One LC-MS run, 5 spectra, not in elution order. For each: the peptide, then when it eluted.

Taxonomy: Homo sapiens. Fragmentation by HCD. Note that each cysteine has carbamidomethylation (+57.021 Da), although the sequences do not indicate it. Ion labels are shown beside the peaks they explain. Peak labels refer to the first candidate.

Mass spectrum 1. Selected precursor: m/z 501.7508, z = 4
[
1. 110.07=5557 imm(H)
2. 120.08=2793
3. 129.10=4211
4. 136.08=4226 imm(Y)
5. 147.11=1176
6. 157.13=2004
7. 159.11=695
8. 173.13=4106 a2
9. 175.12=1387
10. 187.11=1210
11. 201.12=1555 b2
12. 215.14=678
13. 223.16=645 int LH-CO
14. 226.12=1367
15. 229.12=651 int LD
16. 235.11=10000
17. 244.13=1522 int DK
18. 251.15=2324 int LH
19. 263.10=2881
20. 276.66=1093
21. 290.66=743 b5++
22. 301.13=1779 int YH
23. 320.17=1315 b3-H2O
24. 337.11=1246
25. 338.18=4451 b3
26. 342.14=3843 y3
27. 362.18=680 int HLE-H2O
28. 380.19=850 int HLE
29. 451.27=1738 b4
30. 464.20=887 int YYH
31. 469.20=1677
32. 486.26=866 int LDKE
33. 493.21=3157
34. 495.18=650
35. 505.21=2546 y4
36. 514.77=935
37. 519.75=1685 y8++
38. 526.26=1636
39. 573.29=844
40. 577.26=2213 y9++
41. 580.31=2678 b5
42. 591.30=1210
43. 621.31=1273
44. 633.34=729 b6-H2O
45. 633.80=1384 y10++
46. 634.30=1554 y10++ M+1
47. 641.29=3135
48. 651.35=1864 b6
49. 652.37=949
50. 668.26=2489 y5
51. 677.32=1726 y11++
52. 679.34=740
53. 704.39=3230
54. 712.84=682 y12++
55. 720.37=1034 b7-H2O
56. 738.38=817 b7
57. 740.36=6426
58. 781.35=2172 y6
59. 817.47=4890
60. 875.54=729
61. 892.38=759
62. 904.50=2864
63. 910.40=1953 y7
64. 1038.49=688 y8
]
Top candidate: SLHLEASLDKELYYHGE
Estimated confidence: near certain
RT: 45.2 min

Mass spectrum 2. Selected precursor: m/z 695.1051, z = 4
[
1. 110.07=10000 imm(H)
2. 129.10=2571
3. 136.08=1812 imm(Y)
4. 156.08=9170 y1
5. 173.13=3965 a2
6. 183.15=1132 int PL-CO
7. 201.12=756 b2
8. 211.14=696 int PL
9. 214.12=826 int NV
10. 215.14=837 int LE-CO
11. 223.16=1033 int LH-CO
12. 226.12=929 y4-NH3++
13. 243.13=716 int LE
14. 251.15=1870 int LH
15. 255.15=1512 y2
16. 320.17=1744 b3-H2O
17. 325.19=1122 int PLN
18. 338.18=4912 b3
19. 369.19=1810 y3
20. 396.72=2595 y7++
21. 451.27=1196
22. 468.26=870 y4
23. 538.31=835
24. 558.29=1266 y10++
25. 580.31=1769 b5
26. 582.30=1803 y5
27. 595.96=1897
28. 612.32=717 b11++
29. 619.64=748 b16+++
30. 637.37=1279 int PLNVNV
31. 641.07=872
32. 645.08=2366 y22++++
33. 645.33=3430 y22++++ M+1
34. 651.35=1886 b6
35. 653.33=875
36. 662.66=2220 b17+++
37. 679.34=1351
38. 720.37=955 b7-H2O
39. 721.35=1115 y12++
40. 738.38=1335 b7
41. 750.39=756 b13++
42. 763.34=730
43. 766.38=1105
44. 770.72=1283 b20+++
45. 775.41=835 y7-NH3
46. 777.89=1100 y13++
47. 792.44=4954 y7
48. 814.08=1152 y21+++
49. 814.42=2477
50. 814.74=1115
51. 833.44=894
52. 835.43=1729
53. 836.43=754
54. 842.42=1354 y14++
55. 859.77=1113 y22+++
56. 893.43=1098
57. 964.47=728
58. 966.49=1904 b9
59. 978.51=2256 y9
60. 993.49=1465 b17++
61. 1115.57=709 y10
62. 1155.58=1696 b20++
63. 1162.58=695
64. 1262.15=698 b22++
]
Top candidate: SLHLEASLDKELYYHGEPLNVNVH
Estimated confidence: near certain
RT: 48.0 min

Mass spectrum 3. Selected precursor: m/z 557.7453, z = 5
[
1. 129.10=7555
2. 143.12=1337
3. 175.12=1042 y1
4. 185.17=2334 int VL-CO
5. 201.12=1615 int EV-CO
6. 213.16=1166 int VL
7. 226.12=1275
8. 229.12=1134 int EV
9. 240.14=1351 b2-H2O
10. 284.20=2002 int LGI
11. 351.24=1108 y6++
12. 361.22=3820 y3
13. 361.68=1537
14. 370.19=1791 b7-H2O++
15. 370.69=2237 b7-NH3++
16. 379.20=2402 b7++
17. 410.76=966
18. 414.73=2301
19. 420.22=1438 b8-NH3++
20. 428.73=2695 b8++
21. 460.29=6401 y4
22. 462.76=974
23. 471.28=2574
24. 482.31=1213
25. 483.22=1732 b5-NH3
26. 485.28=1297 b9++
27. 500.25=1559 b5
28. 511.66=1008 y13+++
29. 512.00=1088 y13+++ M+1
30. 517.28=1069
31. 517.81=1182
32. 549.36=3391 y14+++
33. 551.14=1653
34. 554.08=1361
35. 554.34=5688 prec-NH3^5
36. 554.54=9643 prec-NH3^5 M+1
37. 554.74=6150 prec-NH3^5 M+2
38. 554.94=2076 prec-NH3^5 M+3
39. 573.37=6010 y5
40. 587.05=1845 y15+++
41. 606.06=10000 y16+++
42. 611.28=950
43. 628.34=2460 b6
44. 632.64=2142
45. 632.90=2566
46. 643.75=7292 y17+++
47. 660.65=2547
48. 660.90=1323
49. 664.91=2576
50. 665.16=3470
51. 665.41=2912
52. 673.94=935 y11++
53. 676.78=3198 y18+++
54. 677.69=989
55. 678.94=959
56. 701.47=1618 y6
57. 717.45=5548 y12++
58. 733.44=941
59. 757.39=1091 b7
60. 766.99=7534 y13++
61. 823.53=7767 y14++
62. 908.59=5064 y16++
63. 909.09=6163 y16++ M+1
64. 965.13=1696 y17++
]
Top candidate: KEGANKEVLGILVSYRVKVKLVVSR
Estimated confidence: near certain
RT: 50.4 min

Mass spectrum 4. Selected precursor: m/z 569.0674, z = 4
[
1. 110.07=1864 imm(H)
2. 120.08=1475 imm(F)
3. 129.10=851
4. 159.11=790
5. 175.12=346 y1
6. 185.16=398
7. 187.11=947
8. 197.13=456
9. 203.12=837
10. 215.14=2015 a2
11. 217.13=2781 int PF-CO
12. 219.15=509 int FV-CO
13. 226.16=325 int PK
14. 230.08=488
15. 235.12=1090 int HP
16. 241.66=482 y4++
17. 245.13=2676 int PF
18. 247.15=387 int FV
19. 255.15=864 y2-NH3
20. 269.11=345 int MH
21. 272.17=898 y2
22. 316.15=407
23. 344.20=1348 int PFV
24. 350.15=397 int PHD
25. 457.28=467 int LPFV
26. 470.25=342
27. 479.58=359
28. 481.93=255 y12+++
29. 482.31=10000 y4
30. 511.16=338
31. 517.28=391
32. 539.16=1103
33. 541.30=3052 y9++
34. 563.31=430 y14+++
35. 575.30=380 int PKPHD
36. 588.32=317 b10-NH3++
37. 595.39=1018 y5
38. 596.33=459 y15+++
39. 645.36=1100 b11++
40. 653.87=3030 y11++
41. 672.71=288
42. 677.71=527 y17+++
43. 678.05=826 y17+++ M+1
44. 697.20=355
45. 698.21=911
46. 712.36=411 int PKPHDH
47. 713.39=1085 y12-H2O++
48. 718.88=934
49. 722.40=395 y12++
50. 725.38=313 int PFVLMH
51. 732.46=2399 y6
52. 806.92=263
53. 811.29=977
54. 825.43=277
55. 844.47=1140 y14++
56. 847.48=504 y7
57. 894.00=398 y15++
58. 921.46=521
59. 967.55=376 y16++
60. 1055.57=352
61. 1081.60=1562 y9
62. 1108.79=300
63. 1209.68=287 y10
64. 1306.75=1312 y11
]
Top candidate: ELPFVLMHPKPHDHIPLPR
Estimated confidence: near certain
RT: 51.6 min

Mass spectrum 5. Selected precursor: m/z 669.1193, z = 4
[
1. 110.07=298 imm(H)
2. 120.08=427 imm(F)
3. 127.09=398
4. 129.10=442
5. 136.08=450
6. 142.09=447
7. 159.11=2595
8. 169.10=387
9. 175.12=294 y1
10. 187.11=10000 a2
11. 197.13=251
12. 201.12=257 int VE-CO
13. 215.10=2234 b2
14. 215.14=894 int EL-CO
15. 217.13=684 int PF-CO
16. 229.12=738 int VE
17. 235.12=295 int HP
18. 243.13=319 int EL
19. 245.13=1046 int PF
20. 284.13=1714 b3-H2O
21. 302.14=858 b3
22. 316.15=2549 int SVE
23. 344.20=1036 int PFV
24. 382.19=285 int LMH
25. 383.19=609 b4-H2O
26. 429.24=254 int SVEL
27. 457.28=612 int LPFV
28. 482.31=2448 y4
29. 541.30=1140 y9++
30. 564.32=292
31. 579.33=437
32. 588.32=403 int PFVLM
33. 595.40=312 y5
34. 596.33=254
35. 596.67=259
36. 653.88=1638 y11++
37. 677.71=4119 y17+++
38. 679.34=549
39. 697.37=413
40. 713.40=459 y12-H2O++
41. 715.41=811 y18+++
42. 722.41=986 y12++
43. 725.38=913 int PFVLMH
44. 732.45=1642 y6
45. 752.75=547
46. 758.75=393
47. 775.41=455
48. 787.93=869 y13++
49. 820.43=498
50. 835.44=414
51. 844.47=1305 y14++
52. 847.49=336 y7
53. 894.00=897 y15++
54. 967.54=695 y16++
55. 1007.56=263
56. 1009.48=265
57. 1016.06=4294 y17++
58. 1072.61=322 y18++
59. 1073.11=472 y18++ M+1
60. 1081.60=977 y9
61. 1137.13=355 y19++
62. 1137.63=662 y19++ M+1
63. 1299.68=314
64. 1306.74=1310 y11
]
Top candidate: DVSVELPFVLMHPKPHDHIPLPR
Estimated confidence: near certain
RT: 53.5 min